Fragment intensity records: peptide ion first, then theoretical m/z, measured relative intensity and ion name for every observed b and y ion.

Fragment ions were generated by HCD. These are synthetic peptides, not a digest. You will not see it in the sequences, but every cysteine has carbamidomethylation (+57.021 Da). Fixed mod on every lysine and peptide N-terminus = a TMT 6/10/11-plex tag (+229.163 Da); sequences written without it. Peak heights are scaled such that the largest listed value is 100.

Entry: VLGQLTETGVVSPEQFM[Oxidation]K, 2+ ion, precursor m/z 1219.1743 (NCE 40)
329.239 / 100 = b1
376.276 / 49 = y1
442.323 / 52 = b2
499.344 / 46 = b3
523.311 / 6 = y2
627.403 / 92 = b4
670.380 / 4 = y3
740.487 / 45 = b5
798.438 / 3 = y4
841.534 / 24 = b6
970.577 / 35 = b7
1024.533 / 7 = y6
1071.625 / 19 = b8
1128.646 / 36 = b9
1227.715 / 28 = b10
1326.783 / 19 = b11
1413.815 / 9 = b12
1639.910 / 2 = b14

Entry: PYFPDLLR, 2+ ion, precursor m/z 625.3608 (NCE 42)
175.119 / 95 = y1
288.203 / 9 = y2
327.223 / 3 = b1
401.287 / 100 = y3
490.286 / 39 = b2
516.314 / 2 = y4
613.367 / 17 = y5
637.355 / 44 = b3
760.435 / 7 = y6
849.434 / 60 = b5
923.499 / 5 = y7
962.518 / 9 = b6

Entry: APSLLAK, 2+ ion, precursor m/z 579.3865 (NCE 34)
301.207 / 97 = b1
376.276 / 22 = y1
398.260 / 2 = b2
429.287 / 7 = y6++
447.313 / 27 = y2
485.292 / 3 = b3
560.397 / 19 = y3
598.376 / 12 = b4
673.481 / 6 = y4
711.460 / 11 = b5
760.513 / 6 = y5
782.497 / 8 = b6
857.566 / 100 = y6

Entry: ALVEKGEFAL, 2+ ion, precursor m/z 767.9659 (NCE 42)
132.102 / 2 = y1
203.139 / 3 = y2
301.207 / 100 = b1
414.291 / 89 = b2
500.334 / 10 = b5++
513.360 / 52 = b3
528.845 / 11 = b6++
593.366 / 53 = b7++
642.402 / 44 = b4
666.900 / 15 = b8++
702.419 / 4 = b9++
893.529 / 15 = y6
1022.572 / 11 = y7
1121.640 / 8 = y8
1234.724 / 5 = y9

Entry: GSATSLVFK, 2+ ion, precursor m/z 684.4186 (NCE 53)
287.192 / 67 = b1
374.224 / 100 = b2
376.276 / 43 = y1
445.261 / 70 = b3
523.344 / 20 = y2
546.308 / 70 = b4
622.413 / 6 = y3
633.341 / 76 = b5
735.497 / 2 = y4
746.425 / 13 = b6
845.493 / 2 = b7

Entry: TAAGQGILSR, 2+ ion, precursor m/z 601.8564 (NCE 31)
175.119 / 50 = y1
331.218 / 38 = b1
402.255 / 25 = b2
473.292 / 25 = b3
530.314 / 12 = b4
658.372 / 25 = b5
715.394 / 100 = b6
730.421 / 25 = y7
801.458 / 50 = y8
828.478 / 88 = b7
872.495 / 75 = y9
941.562 / 38 = b8
1028.594 / 38 = b9

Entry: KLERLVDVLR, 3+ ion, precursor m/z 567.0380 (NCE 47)
175.119 / 100 = y1
288.203 / 9 = y2
294.218 / 10 = b1++
350.760 / 5 = b2++
387.271 / 48 = y3
415.281 / 10 = b3++
435.780 / 2 = y7++
493.332 / 9 = b4++
502.298 / 3 = y4
549.874 / 3 = b5++
587.428 / 7 = b1
599.408 / 5 = b6++
601.367 / 5 = y5
656.921 / 23 = b7++
714.451 / 5 = y6
829.555 / 3 = b3

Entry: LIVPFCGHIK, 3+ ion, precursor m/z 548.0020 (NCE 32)
313.713 / 38 = y3++
342.224 / 19 = y4++
343.254 / 12 = b1
376.276 / 87 = y1
422.239 / 22 = y5++
456.338 / 24 = b2
489.360 / 81 = y2
495.773 / 2 = y6++
544.300 / 26 = y7++
555.407 / 100 = b3
577.323 / 30 = b8++
593.834 / 5 = y8++
626.419 / 16 = y3
633.865 / 6 = b9++
683.440 / 29 = y4
799.528 / 22 = b5
843.471 / 14 = y5
959.559 / 12 = b6
990.539 / 4 = y6
1016.580 / 24 = b7
1087.592 / 11 = y7

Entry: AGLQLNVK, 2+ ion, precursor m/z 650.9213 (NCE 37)
301.207 / 50 = b1
358.229 / 54 = b2
376.276 / 90 = y1
471.313 / 57 = b3
472.311 / 5 = y6++
475.344 / 40 = y2
589.387 / 67 = y3
599.371 / 100 = b4
702.471 / 53 = y4
712.456 / 48 = b5
826.498 / 76 = b6
830.530 / 34 = y5
925.567 / 32 = b7
1000.635 / 39 = y7

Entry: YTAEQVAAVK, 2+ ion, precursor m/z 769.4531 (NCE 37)
376.276 / 74 = y1
393.234 / 56 = b1
475.344 / 37 = y2
494.281 / 39 = b2
546.381 / 46 = y3
565.318 / 45 = b3
617.418 / 63 = y4
694.361 / 71 = b4
716.487 / 37 = y5
822.419 / 100 = b5
844.545 / 21 = y6
921.488 / 74 = b6
973.588 / 23 = y7
992.525 / 74 = b7
1044.625 / 20 = y8
1063.562 / 54 = b8
1145.673 / 35 = y9
1162.631 / 27 = b9

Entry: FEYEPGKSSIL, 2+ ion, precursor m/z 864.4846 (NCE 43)
245.186 / 1 = y2
377.239 / 65 = b1
506.281 / 100 = b2
655.363 / 6 = b7++
669.345 / 35 = b3
698.879 / 5 = b8++
742.395 / 5 = b9++
776.508 / 5 = y5
798.387 / 45 = b4
798.937 / 2 = b10++
833.529 / 5 = y6
895.440 / 3 = b5
930.582 / 35 = y7
952.461 / 3 = b6
1059.625 / 3 = y8
1222.688 / 2 = y9

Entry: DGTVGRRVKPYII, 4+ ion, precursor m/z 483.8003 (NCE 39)
132.102 / 57 = y1
245.186 / 22 = y2
324.524 / 43 = b7+++
345.197 / 83 = b1
357.547 / 4 = b8+++
402.219 / 35 = b2
408.232 / 9 = b6++
476.633 / 22 = b9+++
477.312 / 17 = y10+++
503.266 / 100 = b3
505.302 / 13 = y4
508.984 / 13 = b10+++
530.001 / 91 = y12+++
535.817 / 26 = b8++
559.368 / 17 = y7++
563.338 / 43 = b11+++
601.033 / 13 = b12+++
602.335 / 17 = b4

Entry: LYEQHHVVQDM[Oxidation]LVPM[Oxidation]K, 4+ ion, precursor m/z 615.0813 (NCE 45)
310.686 / 23 = y3++
343.254 / 14 = b1
376.276 / 56 = y1
450.742 / 21 = b5++
455.249 / 1 = b9+++
493.591 / 2 = b10+++
506.318 / 10 = b2
519.272 / 100 = b6++
523.311 / 12 = y2
568.806 / 52 = b7++
580.298 / 2 = b12+++
618.340 / 22 = b8++
620.364 / 36 = y3
635.360 / 26 = b3
682.370 / 9 = b9++
739.883 / 29 = b10++
763.419 / 58 = b4
900.478 / 89 = b5
1037.537 / 7 = b6
1136.605 / 2 = b7
1235.673 / 1 = b8